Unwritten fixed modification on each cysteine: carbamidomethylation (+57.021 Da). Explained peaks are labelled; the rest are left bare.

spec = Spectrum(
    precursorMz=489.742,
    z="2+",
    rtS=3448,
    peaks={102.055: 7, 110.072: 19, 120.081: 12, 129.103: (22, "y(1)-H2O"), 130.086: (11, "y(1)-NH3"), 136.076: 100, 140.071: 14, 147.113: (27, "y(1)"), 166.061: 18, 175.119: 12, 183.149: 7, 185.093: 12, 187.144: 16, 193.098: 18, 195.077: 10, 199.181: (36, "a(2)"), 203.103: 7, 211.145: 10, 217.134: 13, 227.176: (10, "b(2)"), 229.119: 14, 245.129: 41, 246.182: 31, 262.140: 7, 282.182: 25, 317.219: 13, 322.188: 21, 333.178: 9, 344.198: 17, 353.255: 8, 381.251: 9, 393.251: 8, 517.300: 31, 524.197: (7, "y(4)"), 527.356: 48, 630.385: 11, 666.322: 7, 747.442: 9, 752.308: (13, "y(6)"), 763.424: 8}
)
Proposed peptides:
  ILDICCGK [0.90]
Chemical formula: C40H71N11O13S2
Monoisotopic mass: 977.4674 Da
Protein: mRNA cap guanine-N(7) methyltransferase (101745600, A0A8R2AFY5)
Species: Bombyx mori

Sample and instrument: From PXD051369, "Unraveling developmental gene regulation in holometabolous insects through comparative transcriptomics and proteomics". The biological source of the sample is Bombyx mori. Proteins were digested with trypsin. Recorded with HCD fragmentation (instrument: Orbitrap Exploris 480).